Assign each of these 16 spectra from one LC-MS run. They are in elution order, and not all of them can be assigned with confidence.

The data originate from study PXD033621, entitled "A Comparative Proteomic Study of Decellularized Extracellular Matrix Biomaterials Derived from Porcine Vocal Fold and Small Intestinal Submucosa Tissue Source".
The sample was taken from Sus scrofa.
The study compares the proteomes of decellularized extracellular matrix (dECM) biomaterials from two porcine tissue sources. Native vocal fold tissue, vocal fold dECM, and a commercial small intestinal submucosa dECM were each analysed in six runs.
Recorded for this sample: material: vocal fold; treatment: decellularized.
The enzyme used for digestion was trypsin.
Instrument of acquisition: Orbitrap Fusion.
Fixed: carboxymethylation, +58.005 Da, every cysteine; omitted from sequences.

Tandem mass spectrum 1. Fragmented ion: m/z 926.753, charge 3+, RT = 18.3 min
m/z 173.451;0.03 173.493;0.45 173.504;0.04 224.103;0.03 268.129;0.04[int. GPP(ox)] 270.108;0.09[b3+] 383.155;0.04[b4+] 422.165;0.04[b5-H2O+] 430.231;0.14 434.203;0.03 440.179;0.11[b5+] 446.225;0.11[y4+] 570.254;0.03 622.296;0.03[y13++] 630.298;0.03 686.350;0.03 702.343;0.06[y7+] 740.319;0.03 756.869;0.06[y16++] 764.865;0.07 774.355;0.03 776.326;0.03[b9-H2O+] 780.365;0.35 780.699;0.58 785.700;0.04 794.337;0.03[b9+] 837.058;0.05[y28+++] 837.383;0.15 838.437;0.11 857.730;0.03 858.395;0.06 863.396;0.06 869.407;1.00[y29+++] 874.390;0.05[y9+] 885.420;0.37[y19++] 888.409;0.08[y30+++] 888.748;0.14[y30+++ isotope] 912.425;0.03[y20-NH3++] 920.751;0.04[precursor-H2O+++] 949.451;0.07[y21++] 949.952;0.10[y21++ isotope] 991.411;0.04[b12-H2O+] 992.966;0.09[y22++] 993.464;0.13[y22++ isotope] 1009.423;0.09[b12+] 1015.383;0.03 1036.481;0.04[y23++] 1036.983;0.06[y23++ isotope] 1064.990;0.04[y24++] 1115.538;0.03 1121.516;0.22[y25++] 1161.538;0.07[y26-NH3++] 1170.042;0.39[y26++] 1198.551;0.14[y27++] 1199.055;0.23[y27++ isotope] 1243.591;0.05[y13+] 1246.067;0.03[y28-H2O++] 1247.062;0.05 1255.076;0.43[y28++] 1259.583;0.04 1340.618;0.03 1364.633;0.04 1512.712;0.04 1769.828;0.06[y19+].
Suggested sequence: DGPP(ox)GPP(ox)GSSGAP(ox)GSP(ox)GVSGPKGDAGQP(ox)GEK - very low, 30%; or DGPP(ox)GPP(ox)GSSGAP(ox)GSPGVSGP(ox)KGDAGQP(ox)GEK - very low, 30%; or DGPP(ox)GPP(ox)GSSGAPGSP(ox)GVSGP(ox)KGDAGQP(ox)GEK - very low, 10%; or other - very low, 30%
The fragments leave the site open.

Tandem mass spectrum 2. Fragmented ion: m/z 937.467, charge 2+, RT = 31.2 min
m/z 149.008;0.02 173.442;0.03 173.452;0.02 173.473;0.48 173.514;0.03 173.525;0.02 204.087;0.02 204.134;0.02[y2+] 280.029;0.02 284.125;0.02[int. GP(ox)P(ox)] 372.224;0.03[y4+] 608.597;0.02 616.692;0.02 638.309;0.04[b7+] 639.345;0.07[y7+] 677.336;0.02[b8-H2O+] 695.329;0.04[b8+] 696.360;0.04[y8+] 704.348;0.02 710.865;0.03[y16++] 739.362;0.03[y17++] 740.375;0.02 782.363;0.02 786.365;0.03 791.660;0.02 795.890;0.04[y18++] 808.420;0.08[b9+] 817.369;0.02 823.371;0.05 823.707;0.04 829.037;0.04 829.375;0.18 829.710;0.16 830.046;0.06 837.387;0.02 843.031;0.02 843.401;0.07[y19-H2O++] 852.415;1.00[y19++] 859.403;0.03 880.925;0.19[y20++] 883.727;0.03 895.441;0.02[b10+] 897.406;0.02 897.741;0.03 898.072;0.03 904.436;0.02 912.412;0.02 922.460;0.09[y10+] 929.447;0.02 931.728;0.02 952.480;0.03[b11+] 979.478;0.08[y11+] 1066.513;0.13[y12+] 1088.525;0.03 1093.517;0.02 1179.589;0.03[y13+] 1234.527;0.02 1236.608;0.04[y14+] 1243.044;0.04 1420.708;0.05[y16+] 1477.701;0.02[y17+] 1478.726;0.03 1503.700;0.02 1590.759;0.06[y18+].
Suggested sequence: IGP(ox)P(ox)GPSGISGP(ox)P(ox)GPP(ox)GPAGK - medium, 70%; or other - very low, 30%

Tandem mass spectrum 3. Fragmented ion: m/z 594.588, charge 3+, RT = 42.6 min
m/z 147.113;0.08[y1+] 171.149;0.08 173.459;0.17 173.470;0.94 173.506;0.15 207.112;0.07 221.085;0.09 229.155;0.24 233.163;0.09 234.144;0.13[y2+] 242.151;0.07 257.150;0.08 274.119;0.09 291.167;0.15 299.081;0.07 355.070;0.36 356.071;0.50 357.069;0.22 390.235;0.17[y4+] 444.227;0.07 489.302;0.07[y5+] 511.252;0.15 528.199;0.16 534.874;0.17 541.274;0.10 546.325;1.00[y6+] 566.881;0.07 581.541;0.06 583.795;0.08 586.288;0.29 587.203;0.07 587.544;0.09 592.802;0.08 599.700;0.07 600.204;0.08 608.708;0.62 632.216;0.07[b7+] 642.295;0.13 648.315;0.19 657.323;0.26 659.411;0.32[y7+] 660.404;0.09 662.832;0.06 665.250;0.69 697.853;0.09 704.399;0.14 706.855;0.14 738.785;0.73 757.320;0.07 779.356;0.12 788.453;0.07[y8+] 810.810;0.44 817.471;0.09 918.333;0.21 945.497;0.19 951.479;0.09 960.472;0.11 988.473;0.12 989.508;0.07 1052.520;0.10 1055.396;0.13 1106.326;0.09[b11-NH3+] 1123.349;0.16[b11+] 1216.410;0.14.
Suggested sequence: GDN(deam)GDTACSNEIGVGVSK - fairly high, 90%
Chemical formula: C69H112N20O33S | Order not shown by the fragments: G1-A7, C8-N10, G15-V16

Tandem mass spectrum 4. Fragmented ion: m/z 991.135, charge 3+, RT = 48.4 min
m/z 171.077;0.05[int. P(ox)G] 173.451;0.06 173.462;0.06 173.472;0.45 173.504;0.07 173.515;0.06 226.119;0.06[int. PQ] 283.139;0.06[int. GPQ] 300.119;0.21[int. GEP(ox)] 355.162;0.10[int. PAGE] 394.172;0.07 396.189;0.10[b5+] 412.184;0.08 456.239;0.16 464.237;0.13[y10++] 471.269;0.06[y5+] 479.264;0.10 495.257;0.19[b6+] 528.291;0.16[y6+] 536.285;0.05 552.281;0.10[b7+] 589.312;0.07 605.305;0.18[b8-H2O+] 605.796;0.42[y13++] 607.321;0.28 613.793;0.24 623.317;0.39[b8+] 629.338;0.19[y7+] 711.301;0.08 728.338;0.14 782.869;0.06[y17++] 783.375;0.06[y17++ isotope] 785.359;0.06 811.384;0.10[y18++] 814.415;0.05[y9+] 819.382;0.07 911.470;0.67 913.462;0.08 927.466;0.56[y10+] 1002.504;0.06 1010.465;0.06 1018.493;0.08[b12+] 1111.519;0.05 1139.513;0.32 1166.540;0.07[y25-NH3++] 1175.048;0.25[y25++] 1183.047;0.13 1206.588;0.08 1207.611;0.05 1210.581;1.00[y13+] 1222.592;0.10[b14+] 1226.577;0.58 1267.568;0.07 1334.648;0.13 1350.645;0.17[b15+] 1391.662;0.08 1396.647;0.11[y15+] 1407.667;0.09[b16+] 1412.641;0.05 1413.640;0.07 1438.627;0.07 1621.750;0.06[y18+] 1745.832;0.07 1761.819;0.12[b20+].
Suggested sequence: GPP(ox)GAVGAP(ox)GPQGFQGPAGEPGEP(ox)GQTGPAGAR - very low, 25%; or GPP(ox)GAVGAP(ox)GPQGFQGPAGEP(ox)GEPGQTGPAGAR - very low, 25%; or GP(ox)PGAVGAP(ox)GPQGFQGPAGEPGEP(ox)GQTGPAGAR - very low, 10%; or GP(ox)PGAVGAP(ox)GPQGFQGPAGEP(ox)GEPGQTGPAGAR - very low, 10%; or other - very low, 30%
The fragments leave the site open.

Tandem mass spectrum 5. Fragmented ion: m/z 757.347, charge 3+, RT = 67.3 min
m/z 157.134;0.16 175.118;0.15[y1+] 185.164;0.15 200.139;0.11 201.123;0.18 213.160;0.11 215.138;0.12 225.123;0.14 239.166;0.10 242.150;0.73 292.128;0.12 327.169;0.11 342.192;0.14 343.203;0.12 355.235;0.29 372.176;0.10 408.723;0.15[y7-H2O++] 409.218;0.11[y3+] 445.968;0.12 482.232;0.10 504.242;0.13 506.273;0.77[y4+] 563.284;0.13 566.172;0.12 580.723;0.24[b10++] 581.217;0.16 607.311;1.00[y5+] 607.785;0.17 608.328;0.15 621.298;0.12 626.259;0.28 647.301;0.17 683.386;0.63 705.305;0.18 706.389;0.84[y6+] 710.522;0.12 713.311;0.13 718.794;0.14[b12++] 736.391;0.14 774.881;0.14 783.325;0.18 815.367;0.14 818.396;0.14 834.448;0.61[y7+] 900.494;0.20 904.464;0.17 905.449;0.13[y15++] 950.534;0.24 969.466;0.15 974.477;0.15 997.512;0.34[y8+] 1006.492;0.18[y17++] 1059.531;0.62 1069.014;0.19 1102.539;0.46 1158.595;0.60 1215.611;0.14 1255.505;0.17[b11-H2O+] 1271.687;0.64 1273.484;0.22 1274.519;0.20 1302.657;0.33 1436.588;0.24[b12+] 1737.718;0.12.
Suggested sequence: CPN(deam)SYVHANDIYQVTPAYR - low, 55%; or CPNSYVHAN(deam)DIYQVTPAYR - very low, 35%
The fragments leave the site open.

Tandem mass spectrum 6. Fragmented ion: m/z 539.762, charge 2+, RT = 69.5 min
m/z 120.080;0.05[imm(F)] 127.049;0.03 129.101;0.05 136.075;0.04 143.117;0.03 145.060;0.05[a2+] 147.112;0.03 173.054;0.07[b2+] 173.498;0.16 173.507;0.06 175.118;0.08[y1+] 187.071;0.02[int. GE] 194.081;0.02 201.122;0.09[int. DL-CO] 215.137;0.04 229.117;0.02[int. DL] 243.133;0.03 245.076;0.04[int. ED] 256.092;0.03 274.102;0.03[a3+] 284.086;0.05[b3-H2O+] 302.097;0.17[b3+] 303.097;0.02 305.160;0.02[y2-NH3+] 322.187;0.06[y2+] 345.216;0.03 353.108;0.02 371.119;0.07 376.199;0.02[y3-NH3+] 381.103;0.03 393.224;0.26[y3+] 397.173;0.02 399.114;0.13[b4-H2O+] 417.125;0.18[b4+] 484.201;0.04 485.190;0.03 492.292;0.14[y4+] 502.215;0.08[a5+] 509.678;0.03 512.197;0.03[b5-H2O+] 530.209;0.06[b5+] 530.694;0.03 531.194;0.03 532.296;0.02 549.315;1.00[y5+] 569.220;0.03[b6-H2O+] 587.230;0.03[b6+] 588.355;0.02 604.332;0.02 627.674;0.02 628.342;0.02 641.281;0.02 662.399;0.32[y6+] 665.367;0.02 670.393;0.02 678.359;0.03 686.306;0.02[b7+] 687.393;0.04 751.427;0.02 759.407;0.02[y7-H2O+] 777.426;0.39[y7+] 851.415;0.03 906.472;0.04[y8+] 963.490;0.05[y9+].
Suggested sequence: N(deam)GEDLGVAFR - high, 99%
Chemical formula: C46H71N13O17 | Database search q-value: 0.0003 | Order not shown by the fragments: none

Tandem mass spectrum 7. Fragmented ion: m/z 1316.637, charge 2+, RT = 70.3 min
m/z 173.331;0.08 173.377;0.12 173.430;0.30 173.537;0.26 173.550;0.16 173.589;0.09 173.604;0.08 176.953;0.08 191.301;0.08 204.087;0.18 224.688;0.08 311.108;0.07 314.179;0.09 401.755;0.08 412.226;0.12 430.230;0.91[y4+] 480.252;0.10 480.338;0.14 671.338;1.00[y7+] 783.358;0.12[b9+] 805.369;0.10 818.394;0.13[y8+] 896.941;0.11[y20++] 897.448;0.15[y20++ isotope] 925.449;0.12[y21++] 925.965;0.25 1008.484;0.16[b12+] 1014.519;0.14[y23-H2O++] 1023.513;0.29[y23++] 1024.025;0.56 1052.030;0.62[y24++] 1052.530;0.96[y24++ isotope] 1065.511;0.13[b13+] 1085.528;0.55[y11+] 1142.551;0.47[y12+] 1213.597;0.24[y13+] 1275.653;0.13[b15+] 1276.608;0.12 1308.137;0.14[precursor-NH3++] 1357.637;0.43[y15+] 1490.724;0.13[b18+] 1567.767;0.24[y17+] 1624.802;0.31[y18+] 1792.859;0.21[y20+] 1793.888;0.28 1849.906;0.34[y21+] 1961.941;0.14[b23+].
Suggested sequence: GNDGSVGPVGPAGPIGSAGPP(ox)GFP(ox)GAP(ox)GP(ox)K - very low, 35%; or other - medium, 65%

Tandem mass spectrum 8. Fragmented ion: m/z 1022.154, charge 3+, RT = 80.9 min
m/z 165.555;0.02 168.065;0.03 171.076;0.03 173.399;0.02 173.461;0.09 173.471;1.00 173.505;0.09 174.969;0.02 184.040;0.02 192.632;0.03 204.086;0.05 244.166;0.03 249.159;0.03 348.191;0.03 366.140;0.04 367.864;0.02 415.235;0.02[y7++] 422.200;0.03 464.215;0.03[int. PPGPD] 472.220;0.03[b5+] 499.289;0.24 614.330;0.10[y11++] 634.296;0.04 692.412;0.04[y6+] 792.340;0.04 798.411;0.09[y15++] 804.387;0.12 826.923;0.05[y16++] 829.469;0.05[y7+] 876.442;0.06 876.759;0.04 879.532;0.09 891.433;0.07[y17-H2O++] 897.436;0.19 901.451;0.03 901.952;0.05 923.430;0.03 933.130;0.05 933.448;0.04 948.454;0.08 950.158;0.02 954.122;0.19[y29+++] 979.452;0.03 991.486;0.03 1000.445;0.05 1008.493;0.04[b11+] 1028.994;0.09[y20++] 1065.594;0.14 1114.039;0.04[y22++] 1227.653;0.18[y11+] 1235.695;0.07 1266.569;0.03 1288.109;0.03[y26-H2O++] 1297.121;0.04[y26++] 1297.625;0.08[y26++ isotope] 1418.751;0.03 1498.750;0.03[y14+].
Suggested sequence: GFP(ox)GPPGPDGLP(ox)GSM(ox)GPP(ox)GTPSVDHGFLVTR - very low, 35%; or other - medium, 65%

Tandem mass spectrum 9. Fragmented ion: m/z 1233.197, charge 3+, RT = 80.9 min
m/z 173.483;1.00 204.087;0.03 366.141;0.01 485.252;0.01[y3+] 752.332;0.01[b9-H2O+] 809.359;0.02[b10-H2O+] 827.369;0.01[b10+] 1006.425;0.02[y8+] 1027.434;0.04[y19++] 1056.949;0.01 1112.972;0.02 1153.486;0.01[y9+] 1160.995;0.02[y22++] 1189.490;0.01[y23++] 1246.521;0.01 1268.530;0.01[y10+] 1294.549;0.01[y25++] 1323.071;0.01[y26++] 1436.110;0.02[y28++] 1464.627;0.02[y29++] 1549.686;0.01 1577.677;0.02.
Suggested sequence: GSQGSQGPAGP(ox)P(ox)GPP(ox)GP(ox)PGP(ox)PGPSGGGYDFGYEGDFYR - very low, 10%; or GSQGSQGPAGP(ox)P(ox)GP(ox)PGPP(ox)GP(ox)PGPSGGGYDFGYEGDFYR - very low, 10%; or GSQGSQGPAGP(ox)P(ox)GP(ox)PGP(ox)PGPP(ox)GPSGGGYDFGYEGDFYR - very low, 10%; or other - medium, 70%
The fragments leave the site open.

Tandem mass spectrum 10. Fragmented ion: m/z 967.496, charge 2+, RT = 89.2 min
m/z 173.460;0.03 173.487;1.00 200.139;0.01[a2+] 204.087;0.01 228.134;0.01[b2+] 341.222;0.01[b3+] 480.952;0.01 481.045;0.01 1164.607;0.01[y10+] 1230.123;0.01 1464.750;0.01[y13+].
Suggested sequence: NLLEGQDANYNN(deam)LTIIK - very low, 25%; or NLLEGQDAN(deam)YNNLTIIK - very low, 25%; or NLLEGQDANYN(deam)NLTIIK - very low, 25%; or other - very low, 25%
The fragments leave the site open.

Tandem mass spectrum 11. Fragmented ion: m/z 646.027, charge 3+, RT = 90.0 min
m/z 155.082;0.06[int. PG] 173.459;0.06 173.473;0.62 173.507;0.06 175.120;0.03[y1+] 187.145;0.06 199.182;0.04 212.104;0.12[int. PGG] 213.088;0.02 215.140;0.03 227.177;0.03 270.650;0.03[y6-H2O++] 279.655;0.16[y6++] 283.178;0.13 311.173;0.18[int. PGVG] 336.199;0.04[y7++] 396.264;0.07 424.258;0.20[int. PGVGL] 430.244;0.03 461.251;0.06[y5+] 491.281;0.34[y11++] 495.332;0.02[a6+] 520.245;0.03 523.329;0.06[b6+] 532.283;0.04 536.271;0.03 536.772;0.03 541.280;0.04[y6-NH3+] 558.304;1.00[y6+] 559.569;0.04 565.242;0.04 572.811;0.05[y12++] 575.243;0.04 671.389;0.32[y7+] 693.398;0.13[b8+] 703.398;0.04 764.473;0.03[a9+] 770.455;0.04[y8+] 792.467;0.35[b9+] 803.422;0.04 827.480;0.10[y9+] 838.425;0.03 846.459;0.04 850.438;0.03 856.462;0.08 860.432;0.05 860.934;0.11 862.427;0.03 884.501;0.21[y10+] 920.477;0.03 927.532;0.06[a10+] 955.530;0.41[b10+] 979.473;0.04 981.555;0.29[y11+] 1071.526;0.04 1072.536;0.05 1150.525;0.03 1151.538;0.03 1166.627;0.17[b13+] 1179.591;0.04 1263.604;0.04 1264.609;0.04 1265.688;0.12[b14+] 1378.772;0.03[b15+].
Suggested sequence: VPGVGLP(ox)GVYPGGVLPGTGAR - medium, 70%; or other - very low, 30%

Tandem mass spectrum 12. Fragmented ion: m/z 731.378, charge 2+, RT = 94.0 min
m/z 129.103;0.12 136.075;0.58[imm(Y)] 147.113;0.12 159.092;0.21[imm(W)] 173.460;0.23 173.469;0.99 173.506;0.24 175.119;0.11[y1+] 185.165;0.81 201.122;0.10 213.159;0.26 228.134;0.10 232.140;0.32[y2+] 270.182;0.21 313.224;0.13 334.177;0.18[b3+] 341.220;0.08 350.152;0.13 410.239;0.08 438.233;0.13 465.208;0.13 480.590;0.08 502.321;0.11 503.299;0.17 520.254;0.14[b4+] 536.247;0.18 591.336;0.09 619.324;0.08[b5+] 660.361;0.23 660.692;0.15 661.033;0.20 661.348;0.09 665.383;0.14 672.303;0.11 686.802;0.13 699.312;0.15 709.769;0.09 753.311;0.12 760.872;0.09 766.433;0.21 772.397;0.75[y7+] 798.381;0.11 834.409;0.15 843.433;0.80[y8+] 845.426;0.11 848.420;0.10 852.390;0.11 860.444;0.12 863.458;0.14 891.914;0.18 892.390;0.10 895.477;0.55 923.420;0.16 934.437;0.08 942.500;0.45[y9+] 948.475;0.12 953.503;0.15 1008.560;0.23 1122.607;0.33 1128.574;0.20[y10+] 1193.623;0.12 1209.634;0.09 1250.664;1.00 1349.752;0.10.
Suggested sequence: GLYWVAPLNTN(deam)GR - fairly high, 85%; or GLYWVAPLN(deam)TNGR - very low, 10%
The fragments leave the site open.
Chemical formula: C67H100N18O19 | Order not shown by the fragments: G1-Y3, P7-N11

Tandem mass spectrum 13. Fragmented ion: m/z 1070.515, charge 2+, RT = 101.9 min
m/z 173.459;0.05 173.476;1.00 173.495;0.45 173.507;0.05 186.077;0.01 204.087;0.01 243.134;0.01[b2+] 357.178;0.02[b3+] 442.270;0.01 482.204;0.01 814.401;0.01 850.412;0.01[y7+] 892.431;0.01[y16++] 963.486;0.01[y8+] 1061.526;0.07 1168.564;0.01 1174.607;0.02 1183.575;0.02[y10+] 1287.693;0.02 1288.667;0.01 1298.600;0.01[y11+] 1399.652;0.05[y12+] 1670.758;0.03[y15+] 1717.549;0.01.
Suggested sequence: LENIN(deam)GVTDGYLNSLCTVR - fairly high, 90%
Chemical formula: C90H146N24O34S | Order not shown by the fragments: L1-E2, N5-V7, G10-Y11, N13-R19

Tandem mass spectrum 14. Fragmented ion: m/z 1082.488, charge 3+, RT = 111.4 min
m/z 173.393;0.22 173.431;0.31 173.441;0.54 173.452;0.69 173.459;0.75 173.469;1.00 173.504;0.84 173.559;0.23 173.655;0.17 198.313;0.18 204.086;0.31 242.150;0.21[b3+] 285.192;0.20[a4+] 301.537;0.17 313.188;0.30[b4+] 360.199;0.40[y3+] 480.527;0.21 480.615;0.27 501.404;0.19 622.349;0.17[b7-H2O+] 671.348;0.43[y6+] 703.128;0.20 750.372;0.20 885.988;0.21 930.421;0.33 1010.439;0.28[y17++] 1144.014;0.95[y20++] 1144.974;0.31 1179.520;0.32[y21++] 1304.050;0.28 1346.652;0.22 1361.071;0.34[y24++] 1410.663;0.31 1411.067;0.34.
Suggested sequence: ALGALVDSCAPGLCPDWDSWDASKPVN(deam)NAR - fairly high, 85%; or other - very low, 15%
Chemical formula: C139H209N37O49S2 | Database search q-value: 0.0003 | Order not shown by the fragments: A1-G3, L5-V6, D7-C9, P11-L13, C14-K24, P25-N27, N28-R30

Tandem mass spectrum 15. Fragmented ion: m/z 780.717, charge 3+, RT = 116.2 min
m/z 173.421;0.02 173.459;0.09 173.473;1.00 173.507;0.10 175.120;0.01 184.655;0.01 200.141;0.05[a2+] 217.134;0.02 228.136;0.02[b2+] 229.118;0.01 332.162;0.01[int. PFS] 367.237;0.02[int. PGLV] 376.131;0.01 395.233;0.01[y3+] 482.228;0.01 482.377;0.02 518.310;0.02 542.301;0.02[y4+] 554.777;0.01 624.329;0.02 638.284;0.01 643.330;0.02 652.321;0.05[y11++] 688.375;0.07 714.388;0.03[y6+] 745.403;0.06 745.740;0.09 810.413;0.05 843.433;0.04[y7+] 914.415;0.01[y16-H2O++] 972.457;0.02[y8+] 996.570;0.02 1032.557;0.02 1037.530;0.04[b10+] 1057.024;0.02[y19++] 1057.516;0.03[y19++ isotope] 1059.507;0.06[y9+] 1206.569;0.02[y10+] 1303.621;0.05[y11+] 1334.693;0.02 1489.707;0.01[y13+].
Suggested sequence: NLPGLVQEGEPFSEEATFFTK - medium, 75%; or other - very low, 25%

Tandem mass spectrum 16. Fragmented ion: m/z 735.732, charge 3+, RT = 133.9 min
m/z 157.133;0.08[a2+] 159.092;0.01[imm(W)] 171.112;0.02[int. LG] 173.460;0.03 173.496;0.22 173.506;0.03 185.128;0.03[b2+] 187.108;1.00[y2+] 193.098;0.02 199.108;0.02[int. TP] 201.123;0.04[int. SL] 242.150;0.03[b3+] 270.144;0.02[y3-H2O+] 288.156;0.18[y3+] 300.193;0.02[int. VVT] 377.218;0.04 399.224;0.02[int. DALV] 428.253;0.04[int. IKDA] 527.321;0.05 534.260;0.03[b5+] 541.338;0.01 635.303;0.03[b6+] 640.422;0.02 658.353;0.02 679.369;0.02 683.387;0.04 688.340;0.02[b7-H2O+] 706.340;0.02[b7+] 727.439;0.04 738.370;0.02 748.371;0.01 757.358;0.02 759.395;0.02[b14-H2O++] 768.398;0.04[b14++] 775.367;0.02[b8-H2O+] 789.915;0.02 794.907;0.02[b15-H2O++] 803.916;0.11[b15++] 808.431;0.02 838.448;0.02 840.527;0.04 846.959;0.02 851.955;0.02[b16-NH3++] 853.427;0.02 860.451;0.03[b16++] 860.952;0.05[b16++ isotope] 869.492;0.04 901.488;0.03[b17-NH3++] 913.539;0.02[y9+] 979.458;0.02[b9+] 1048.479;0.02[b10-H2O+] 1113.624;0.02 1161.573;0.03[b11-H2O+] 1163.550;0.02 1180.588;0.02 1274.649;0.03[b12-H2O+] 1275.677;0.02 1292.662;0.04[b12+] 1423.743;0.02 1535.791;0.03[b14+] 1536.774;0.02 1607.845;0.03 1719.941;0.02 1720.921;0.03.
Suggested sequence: ALGYETASWSLIKDALVVTPA - high, 99%
Chemical formula: C102H161N23O31 | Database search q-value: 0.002 | Organism: Sus scrofa | Specificity: one end was not made by the enzyme | Order not shown by the fragments: A1-L2, Y4-E5, S8-W9, S10-I12, K13-D14, P20-A21